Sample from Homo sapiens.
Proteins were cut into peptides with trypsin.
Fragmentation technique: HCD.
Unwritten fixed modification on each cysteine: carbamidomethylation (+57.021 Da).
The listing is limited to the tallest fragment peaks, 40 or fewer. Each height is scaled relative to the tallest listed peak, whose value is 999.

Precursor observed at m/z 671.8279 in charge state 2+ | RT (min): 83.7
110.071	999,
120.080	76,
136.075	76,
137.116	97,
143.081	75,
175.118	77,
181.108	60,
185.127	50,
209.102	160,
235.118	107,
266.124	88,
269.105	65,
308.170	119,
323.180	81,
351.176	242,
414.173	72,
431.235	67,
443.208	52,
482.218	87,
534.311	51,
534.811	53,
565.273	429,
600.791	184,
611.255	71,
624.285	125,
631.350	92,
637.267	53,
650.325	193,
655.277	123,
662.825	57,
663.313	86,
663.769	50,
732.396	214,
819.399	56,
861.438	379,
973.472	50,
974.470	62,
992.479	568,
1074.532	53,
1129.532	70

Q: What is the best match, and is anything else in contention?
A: [Carbamyl]-VAHMETSLGQAR 99%

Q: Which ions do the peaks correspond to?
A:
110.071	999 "H immonium",
120.080	76 "unknown",
136.075	76 "unknown",
137.116	97 "unknown",
143.081	75 "b1",
175.118	77 "y1",
181.108	60 "internal AH-CO",
185.127	50 "unknown",
209.102	160 "internal AH",
235.118	107 "unknown",
266.124	88 "unknown",
269.105	65 "internal HM",
308.170	119 "unknown",
323.180	81 "a3",
351.176	242 "b3",
414.173	72 "unknown",
431.235	67 "y4",
443.208	52 "unknown",
482.218	87 "b4",
534.311	51 "unknown",
534.811	53 "unknown",
565.273	429 "y10 2+",
600.791	184 "y11 2+",
611.255	71 "b5",
624.285	125 "unknown",
631.350	92 "y6",
637.267	53 "unknown",
650.325	193 "unknown",
655.277	123 "unknown",
662.825	57 "p-H2O 2+",
663.313	86 "p-NH3 2+",
663.769	50 "unknown",
732.396	214 "y7",
819.399	56 "unknown",
861.438	379 "y8",
973.472	50 "unknown",
974.470	62 "y9-H2O",
992.479	568 "y9",
1074.532	53 "unknown",
1129.532	70 "y10"

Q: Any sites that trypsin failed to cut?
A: Zero missed sites.

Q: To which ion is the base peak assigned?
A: At m/z 110.071 the ion is H immonium, which denotes the immonium ion of histidine.